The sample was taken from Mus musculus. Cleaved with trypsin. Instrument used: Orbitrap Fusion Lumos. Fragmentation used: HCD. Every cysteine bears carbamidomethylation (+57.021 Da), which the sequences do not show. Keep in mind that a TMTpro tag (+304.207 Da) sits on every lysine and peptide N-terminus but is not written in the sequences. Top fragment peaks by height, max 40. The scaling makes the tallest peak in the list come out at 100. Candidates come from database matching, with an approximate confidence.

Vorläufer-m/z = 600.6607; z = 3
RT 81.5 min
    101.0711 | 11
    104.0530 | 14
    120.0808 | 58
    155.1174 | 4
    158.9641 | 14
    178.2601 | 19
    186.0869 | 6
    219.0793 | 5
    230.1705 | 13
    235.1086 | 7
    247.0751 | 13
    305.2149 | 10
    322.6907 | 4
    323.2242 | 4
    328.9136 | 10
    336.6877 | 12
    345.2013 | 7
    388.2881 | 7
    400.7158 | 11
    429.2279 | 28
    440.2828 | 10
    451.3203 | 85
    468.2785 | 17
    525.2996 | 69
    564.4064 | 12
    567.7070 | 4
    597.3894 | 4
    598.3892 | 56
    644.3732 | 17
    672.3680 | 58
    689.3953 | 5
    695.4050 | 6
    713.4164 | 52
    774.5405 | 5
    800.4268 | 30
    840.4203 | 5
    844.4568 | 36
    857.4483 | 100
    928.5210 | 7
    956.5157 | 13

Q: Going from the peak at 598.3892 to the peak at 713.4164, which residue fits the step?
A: The gap equals 115.0272 and corresponds to aspartate (D), which has a residue mass of 115.0269.

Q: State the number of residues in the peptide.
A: Its length is 10 residues.

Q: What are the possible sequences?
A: YGFQGVMDFK
Confidence: 99%

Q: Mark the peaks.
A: 451.3203 y1; 598.3892 y2; 713.4164 y3; 844.4568 y4; 468.2785 b1; 525.2996 b2; 672.3680 b3; 800.4268 b4; 857.4483 b5; 956.5157 b6; 695.4050 y3-H2O; 840.4203 b5-NH3; 440.2828 a1; 644.3732 a3; 928.5210 a6; 186.0869 int(QG); 219.0793 int(MD-CO); 247.0751 int(MD); 101.0711 immonium Q; 104.0530 immonium M; 120.0808 immonium F; 305.2149 intact tag

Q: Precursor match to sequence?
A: Calc. m/z 600.6597, error +1.6 ppm.

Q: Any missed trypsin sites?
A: It has none.

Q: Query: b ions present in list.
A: b1, b2, b3, b4, b5 and b6.